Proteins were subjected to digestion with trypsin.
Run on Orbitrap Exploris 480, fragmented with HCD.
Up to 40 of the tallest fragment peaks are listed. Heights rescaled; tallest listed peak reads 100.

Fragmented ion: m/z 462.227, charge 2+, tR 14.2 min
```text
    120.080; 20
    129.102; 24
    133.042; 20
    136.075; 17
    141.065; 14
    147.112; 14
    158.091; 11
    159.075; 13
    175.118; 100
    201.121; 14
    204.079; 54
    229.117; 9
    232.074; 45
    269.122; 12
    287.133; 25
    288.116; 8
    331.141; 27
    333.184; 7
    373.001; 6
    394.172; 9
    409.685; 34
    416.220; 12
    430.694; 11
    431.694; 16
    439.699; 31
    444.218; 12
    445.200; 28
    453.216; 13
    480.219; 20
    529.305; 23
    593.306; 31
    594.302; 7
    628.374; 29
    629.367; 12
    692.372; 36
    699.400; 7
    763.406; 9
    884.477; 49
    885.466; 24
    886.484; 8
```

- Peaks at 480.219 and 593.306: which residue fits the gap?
  The step is 113.087; leucine or isoleucine (L/I) has residue mass 113.084 and matches it.

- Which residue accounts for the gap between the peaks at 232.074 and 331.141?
  The difference is 99.067, which corresponds to valine (V), residue mass 99.068.

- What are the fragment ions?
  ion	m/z
y1 +R	175.118
y3 +GT	333.184
y4 +M[+15.9949]	480.219
y5 +I	593.306
y6 +V	692.372
y7 +A	763.406
b2 +C[+57.0215]A	232.074
b3 +V	331.141
b4 +I	444.218
y1-NH3	158.091
y4-CH4SO	416.220
y5-CH4SO	529.305
y6-CH4SO	628.374
a1	133.042
a2	204.079
p-H2O++	453.216
internal-GT-H2O	141.065
internal-GT	159.075

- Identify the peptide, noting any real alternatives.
  C[+57.0215]AVIM[+15.9949]GTR
How sure: 99%

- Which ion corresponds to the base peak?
  The annotation at m/z 175.118 is y1, which stands for the last residue (R), charge 1+.

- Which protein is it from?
  K Homology domain-containing protein (fubl-1, Q17936), residues 296 to 303.

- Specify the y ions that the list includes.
  y1, y3, y4, y5, y6 and y7.

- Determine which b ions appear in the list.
  b2, b3 and b4.